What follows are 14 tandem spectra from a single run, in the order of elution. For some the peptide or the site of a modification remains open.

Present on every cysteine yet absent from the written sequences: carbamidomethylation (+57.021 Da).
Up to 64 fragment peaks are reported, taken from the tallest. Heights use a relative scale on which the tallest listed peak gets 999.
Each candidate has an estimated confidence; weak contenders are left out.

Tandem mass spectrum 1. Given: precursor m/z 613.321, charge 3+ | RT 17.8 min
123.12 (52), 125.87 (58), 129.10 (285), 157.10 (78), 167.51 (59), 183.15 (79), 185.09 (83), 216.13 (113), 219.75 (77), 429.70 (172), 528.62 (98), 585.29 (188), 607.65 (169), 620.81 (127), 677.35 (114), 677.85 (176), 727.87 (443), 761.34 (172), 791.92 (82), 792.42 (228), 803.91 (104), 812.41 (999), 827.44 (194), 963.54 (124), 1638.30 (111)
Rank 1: SPAKTIAPQNAPRDESR
Assignment confidence: 0.90
Peaks accounted for: 585.29 [y10++], 620.81 [y11++], 677.35 [y12++], 727.87 [y13++], 791.92 [y14++], 827.44 [y15++], 185.09 [b2], 812.41 [y7-H2O], 157.10 [a2], 607.65 [prec-NH3+++], 677.85 [y12++ iso1]

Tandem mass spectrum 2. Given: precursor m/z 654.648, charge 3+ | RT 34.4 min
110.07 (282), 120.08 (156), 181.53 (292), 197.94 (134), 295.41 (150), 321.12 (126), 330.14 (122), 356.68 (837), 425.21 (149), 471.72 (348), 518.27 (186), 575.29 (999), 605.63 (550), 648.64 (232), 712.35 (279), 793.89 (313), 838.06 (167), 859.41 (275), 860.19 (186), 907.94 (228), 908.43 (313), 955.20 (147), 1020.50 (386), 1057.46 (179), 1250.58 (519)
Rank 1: FPMPRYIDTEHGGSQAR
Assignment confidence: 0.99
Peaks accounted for: 518.27 [y5], 575.29 [y6], 712.35 [y7], 356.68 [y7++], 471.72 [y9++], 1057.46 [y10], 793.89 [y14++], 859.41 [y15++], 907.94 [y16++], 605.63 [y16+++], 1020.50 [b8], 1250.58 [b10], 648.64 [prec-H2O+++], 110.07 [Imm-H], 120.08 [Imm-F], 908.43 [y16++ iso1]

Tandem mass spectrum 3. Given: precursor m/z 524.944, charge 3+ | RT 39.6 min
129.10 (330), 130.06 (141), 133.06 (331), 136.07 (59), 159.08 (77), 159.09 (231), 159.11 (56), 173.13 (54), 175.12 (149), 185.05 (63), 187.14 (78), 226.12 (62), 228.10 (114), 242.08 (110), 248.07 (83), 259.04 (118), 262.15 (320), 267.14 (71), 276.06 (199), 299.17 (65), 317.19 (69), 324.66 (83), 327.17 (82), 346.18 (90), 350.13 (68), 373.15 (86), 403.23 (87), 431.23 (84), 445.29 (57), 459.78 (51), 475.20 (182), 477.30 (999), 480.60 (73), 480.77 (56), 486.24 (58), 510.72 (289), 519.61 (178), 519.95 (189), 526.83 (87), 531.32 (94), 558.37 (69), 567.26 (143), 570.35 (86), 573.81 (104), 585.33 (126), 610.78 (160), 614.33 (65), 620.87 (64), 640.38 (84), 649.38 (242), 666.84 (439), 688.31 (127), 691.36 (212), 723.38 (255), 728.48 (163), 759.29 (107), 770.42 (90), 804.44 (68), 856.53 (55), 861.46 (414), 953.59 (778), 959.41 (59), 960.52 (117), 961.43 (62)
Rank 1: DCGTSVPQGLLKAAR
Assignment confidence: 0.99
Peaks accounted for: 175.12 [y1], 445.29 [y4], 558.37 [y5], 728.48 [y7], 856.53 [y8], 953.59 [y9], 477.30 [y9++], 526.83 [y10++], 570.35 [y11++], 620.87 [y12++], 649.38 [y13++], 276.06 [b2], 640.38 [y13-H2O++], 248.07 [a2], 299.17 [internal QGL]

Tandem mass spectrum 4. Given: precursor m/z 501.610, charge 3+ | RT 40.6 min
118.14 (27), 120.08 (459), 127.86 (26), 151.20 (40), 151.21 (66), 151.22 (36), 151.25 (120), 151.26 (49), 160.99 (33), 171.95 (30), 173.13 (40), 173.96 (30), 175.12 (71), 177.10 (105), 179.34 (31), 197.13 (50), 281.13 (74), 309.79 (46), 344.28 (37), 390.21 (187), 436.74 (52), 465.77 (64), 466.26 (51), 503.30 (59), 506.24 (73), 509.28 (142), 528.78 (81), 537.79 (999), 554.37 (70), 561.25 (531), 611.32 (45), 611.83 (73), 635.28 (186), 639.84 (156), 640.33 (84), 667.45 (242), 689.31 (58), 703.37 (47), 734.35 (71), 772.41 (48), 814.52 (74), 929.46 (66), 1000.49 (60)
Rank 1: LGVKGVLFQPCER
Assignment confidence: 0.90
Peaks accounted for: 175.12 [y1], 561.25 [y4], 281.13 [y4++], 689.31 [y5], 554.37 [b6], 667.45 [b7], 814.52 [b8], 120.08 [Imm-F]

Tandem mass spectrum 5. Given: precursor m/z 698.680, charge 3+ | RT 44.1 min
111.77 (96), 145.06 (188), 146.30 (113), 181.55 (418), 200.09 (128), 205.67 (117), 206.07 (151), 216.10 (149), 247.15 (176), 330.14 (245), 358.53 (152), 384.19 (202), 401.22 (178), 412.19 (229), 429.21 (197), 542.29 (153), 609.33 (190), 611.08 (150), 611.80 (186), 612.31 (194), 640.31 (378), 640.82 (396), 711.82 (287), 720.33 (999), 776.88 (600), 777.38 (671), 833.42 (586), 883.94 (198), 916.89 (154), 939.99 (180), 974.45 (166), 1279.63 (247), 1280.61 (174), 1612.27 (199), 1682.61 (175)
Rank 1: SGANVLICGPNGCGKSSLFR
Assignment confidence: 0.90
Peaks accounted for: 609.33 [y5], 611.80 [y11++], 1279.63 [y12], 640.31 [y12++], 720.33 [y13++], 776.88 [y14++], 833.42 [y15++], 145.06 [b2], 216.10 [b3], 330.14 [b4], 429.21 [b5], 542.29 [b6], 711.82 [y13-NH3++], 412.19 [b5-NH3], 401.22 [a5], 612.31 [y11++ iso1], 640.82 [y12++ iso1], 777.38 [y14++ iso1]

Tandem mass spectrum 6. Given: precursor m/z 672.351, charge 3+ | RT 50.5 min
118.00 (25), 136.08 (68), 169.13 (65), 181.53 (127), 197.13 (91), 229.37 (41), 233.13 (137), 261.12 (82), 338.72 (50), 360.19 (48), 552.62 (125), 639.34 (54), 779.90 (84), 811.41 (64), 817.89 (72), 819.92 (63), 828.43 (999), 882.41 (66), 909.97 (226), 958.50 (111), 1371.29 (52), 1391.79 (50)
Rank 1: VPYPGMVNREVLEQVER
Assignment confidence: 0.90
Peaks accounted for: 779.90 [y13++], 828.43 [y14++], 552.62 [y14+++], 909.97 [y15++], 958.50 [y16++], 197.13 [b2], 360.19 [b3], 819.92 [y14-NH3++], 169.13 [a2], 233.13 [internal PY-CO], 261.12 [internal PY], 136.08 [Imm-Y]

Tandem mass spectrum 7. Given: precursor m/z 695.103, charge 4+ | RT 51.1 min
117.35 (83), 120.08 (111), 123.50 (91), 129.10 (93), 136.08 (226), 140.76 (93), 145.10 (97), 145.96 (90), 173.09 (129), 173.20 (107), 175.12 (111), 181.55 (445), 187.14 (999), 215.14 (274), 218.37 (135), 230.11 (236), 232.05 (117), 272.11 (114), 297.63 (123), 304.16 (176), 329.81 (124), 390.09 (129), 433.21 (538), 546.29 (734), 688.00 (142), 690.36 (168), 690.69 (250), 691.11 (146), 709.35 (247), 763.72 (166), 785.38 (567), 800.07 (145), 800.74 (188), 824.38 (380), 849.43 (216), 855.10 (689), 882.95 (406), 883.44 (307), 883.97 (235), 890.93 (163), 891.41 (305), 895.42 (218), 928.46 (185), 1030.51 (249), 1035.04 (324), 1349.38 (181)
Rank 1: TLFQTKNSVMRKLYGDADYLEER
Assignment confidence: 0.90
Peaks accounted for: 175.12 [y1], 304.16 [y2], 433.21 [y3], 546.29 [y4], 709.35 [y5], 824.38 [y6], 895.42 [y7], 855.10 [y21+++], 215.14 [b2], 1035.04 [b18++], 690.36 [b18+++], 187.14 [a2], 230.11 [internal QT], 120.08 [Imm-F], 136.08 [Imm-Y], 690.69 [b18+++ iso1]

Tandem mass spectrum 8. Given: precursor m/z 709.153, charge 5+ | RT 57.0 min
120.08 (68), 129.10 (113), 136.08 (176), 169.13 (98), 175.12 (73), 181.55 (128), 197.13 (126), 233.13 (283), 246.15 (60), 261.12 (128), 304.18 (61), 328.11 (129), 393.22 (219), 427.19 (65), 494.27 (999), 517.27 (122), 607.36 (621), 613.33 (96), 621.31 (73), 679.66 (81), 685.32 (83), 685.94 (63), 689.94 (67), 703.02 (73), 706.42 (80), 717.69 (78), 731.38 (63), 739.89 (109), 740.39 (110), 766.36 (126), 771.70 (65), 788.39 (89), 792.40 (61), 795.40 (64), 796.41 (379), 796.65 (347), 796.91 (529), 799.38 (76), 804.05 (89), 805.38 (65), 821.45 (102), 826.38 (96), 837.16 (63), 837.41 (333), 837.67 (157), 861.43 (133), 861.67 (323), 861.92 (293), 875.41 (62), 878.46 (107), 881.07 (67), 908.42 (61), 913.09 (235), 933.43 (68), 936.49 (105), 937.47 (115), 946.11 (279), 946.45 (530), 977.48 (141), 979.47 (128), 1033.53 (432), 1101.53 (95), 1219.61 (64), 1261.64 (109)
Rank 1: VPYPRPGTCPSKTFGGFDSTKDLPDDVITFAR
Assignment confidence: 0.90
Peaks accounted for: 175.12 [y1], 246.15 [y2], 393.22 [y3], 494.27 [y4], 607.36 [y5], 304.18 [y5++], 706.42 [y6], 821.45 [y7], 936.49 [y8], 1033.53 [y9], 517.27 [y9++], 1261.64 [y11], 977.48 [y18++], 1101.53 [y20++], 197.13 [b2], 799.38 [b22+++], 946.11 [b26+++], 169.13 [a2], 328.11 [internal PDD], 120.08 [Imm-F], 136.08 [Imm-Y], 946.45 [b26+++ iso1]

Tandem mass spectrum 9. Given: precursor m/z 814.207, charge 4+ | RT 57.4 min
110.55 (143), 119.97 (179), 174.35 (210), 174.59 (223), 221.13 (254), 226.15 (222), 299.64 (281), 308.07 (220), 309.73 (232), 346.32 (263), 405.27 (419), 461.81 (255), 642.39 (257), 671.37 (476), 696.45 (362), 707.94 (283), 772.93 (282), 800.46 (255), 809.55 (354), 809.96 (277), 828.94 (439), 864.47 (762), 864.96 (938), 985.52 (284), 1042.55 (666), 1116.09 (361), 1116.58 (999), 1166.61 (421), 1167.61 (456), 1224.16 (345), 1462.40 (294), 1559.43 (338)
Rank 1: ILRAGGKILTFDQLALDSPKGCGTVLLSGPR
Assignment confidence: 0.90
Peaks accounted for: 642.39 [y6], 1116.58 [y11], 671.37 [y13++], 828.94 [y16++], 864.47 [y17++], 1042.55 [y20++], 1116.09 [y21++], 1166.61 [y22++], 696.45 [b7], 809.55 [b8], 405.27 [b8++], 461.81 [b9++], 809.96 [prec-NH3++++], 864.96 [y17++ iso1]

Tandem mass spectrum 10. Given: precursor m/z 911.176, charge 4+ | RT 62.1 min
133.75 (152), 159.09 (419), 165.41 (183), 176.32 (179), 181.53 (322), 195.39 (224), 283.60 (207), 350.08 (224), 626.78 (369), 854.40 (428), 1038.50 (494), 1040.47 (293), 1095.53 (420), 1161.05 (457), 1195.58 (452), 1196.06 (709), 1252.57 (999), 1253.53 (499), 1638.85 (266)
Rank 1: DCISKKLERLESEDDSLGWGAPDWSTEAGFSR
Assignment confidence: 0.60
Peaks accounted for: 854.40 [y8], 1040.47 [y9], 1252.57 [y11], 626.78 [y11++], 1038.50 [b18++], 1195.58 [b21++], 159.09 [Imm-W]

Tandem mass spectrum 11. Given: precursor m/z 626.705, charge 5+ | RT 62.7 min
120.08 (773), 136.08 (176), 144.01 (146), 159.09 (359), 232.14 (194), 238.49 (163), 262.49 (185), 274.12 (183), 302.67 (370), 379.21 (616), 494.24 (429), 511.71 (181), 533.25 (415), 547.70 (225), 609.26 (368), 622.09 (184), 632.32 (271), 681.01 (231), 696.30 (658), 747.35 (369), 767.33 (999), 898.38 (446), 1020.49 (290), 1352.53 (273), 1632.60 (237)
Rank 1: FNRDVDETISWIKEKEQLMASDDFGR
Assignment confidence: 0.90
Peaks accounted for: 232.14 [y2], 379.21 [y3], 494.24 [y4], 609.26 [y5], 696.30 [y6], 767.33 [y7], 898.38 [y8], 1020.49 [y17++], 533.25 [b4], 632.32 [b5], 747.35 [b6], 274.12 [internal SW], 120.08 [Imm-F], 159.09 [Imm-W]

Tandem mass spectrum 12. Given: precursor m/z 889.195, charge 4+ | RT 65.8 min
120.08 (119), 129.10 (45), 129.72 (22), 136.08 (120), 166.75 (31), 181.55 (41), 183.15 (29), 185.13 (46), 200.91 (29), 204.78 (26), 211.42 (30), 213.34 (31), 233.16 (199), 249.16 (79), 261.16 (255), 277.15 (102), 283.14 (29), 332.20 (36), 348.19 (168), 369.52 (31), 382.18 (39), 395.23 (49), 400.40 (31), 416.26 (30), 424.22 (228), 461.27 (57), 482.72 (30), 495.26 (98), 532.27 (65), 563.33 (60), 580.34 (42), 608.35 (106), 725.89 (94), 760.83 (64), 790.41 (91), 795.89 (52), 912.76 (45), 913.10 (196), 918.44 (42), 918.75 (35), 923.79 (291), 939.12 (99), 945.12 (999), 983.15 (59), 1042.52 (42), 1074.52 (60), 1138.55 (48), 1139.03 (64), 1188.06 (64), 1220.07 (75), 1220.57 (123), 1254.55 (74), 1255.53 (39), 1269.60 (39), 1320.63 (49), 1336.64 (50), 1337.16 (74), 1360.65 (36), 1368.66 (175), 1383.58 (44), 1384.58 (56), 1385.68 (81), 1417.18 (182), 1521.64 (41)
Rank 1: LFYLALPPTVYEAVTKNIHESCM[Oxidation]SQIGWNR
Assignment confidence: 0.90
Peaks accounted for: 532.27 [y4], 1254.55 [y10], 1383.58 [y11], 760.83 [y12++], 1138.55 [y19++], 1220.07 [y20++], 1269.60 [y21++], 1368.66 [y23++], 912.76 [y23+++], 1417.18 [y24++], 945.12 [y24+++], 261.16 [b2], 424.22 [b3], 608.35 [b5], 1188.06 [y20-CH4SO++], 233.16 [a2], 185.13 [internal LA], 249.16 [internal YL-CO], 277.15 [internal YL], 348.19 [internal YLA], 395.23 [internal PPTV], 495.26 [internal FYLA], 120.08 [Imm-F], 136.08 [Imm-Y], 1220.57 [y20++ iso1], 1384.58 [y11 iso1]

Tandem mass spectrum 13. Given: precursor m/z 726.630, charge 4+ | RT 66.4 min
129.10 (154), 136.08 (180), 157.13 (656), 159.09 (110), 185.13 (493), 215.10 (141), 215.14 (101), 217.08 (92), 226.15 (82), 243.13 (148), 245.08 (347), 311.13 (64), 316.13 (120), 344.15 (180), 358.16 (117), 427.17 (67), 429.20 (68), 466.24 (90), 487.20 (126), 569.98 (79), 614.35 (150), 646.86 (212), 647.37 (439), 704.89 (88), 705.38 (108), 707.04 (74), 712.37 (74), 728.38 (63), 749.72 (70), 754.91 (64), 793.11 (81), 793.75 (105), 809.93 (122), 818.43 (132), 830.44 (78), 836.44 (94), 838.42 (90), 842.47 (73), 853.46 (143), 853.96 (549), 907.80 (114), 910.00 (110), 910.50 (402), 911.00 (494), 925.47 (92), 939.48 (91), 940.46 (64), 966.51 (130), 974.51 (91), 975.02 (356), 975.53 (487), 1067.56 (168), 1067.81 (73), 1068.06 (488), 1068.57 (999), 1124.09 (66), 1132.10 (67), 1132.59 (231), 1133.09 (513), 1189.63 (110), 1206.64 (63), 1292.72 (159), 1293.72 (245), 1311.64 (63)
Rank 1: ALVDELEWEIAQVDPKKTIQMGSFR
Assignment confidence: 0.90
Peaks accounted for: 466.24 [y4], 838.42 [y7], 939.48 [y8], 1067.56 [y9], 1292.72 [y11], 646.86 [y11++], 853.46 [y15++], 910.00 [y16++], 974.51 [y17++], 1132.10 [y19++], 185.13 [b2], 157.13 [a2], 344.15 [internal VDE], 358.16 [internal DEL], 487.20 [internal DELE], 159.09 [Imm-W], 1293.72 [y11 iso1]

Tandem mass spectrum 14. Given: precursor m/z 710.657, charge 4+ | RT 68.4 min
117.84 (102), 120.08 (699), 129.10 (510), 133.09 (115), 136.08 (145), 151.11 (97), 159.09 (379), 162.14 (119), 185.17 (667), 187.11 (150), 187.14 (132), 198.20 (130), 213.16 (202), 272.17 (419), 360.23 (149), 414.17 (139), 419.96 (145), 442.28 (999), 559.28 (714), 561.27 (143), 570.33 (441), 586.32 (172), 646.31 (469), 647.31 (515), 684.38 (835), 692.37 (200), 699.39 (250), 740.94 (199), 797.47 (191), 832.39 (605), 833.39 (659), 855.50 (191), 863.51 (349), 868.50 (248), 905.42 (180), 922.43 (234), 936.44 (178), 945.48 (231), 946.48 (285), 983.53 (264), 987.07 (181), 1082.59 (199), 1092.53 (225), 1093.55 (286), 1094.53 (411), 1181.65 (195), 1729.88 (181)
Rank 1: LKESGAINTSLFVLGKVVDALNQGLPR
Assignment confidence: 0.90
Peaks accounted for: 272.17 [y2], 442.28 [y4], 570.33 [y5], 684.38 [y6], 797.47 [y7], 868.50 [y8], 983.53 [y9], 1082.59 [y10], 1181.65 [y11], 863.51 [y16++], 586.32 [b6], 360.23 [internal LFV], 120.08 [Imm-F]

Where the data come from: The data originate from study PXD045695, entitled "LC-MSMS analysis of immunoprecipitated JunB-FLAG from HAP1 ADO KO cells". The specimen is from Homo sapiens. The study asks whether N-terminal cysteine proteins are acetylated by NatA or oxidised by the oxygen-sensing enzyme ADO. Here, FLAG-tagged JunB was immunoprecipitated from ADO knockout HAP1 cells treated with control siRNA or siRNA against NAA10 or NAA20, with two biological replicates each. The JunB N-terminal acetylation status was then determined by LC-MS/MS. The sample: strain: HAP1; material: cells; genotype: ADO knockout, transfected with JUNB-FLAG plasmid; health: chronic myelogenous leukemia derived cell line; treatment: non-targeting control siRNA; dose: 25 nM siRNA; medium: IMDM; extract: JUNB-FLAG immunoprecipitation (Flag-Trap), Arg-C digest. Spectra from Orbitrap Eclipse, fragmentation method HCD.